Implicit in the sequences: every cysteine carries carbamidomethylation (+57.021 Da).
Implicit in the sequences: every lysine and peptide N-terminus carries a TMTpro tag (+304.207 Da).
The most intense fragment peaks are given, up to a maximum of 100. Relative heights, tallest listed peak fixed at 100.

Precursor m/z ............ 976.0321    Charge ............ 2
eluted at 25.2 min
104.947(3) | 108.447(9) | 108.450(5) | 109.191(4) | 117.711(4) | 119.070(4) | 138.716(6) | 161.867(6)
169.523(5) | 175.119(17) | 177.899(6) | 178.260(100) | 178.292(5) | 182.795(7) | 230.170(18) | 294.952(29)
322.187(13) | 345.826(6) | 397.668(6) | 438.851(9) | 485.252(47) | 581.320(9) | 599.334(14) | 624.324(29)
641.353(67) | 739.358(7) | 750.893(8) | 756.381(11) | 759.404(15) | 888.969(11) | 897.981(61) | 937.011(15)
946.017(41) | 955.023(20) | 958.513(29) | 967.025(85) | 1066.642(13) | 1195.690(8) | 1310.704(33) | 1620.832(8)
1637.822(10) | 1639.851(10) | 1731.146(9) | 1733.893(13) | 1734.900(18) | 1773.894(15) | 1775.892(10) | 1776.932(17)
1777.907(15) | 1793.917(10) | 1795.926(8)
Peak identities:
y1 +R: 175.119
y2 +F: 322.187
y3 +Y: 485.252
y4 +R: 641.353
y5 +D: 756.381
y9²⁺: 759.404
b4: 1066.642
b5 +E: 1195.690
b6 +D: 1310.704
b9 +RYF: 1776.932
b9²⁺: 888.969
y4-NH3: 624.324
y5-NH3: 739.358
y9-NH3²⁺: 750.893
prec-H2O²⁺: 967.025
Proposed sequence: EKAEEDRYFR, probability 99%
Elemental formula: C74[13C]14H137N19[15N]4O26
Matched intensity: 41%
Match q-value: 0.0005
Protein: ATPase inhibitor, mitochondrial (Atp5if1, O35143)
Stretches of unproven order: K2-E4

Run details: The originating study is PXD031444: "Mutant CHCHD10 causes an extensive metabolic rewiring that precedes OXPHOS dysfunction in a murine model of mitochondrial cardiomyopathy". Sample source (organism): Mus musculus. Sample details: material: heart. Cleaved with trypsin. Acquisition: HCD on Orbitrap Fusion Lumos.